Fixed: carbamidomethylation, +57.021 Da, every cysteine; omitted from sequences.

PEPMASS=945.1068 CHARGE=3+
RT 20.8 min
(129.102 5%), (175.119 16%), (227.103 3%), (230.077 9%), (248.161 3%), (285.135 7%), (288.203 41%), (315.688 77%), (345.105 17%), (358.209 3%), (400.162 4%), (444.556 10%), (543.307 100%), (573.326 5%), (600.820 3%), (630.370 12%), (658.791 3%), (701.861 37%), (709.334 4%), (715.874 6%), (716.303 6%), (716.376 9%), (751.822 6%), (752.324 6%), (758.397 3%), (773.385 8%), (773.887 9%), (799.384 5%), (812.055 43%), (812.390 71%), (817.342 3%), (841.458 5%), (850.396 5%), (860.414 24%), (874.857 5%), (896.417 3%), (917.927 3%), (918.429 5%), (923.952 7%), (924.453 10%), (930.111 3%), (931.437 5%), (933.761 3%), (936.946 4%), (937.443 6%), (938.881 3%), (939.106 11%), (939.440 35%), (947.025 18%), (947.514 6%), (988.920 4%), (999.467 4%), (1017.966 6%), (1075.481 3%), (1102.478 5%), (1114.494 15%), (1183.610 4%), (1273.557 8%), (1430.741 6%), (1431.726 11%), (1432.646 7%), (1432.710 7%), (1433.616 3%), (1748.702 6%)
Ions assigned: y1 (175.119), y2 (288.203), y5 (630.370), y5²⁺ (315.688), y10²⁺ (543.307), y11²⁺ (600.820), y13²⁺ (701.861), y16²⁺ (860.414), y17²⁺ (917.927), y19²⁺ (1017.966), y20²⁺ (1075.481), y22³⁺ (812.055), y23³⁺ (850.396), b2 (285.135), b3 (400.162), b6 (799.384), b8 (999.467), b9 (1114.494), b11²⁺ (658.791), b12²⁺ (716.303), b13²⁺ (751.822), b14²⁺ (817.342), b15 (1748.702), b15²⁺ (874.857), b17²⁺ (938.881), b20²⁺ (1102.478), b23²⁺ (1273.557), y7-NH3 (841.458), y11-NH3 (1183.610), precursor-H2O³⁺ (939.106), precursor-NH3³⁺ (939.440), b13²⁺ 13C (752.324), y22³⁺ 13C (812.390), y17²⁺ 13C (918.429)
Peptide: FHDKRDAEDAMDAMDGAVLDGRELR, probability 99%
Modified residues: none
Theoretical neutral mass: 2832.2919 Da
Error: +2.3 ppm
Explained intensity: 75%
Bond coverage: 15 of 24
Source protein: Serine/arginine-rich splicing factor 2 (SRSF2, Q01130)
Species: Homo sapiens
Stretches of unproven order: F1-H2, K4-R5, A7-E8, A10-M11, G16-A17, V18-D20, G21-E23

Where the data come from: The sample is from Homo sapiens. Recorded for this sample: clinical group: histologically normal; time: fetal; material: ovary; extract: basic reversed-phase peptide fractionation; method: basic reversed-phase fractionation, LTQ Orbitrap Velos; fraction: 13. Digested with trypsin. Ion dissociation was performed by HCD.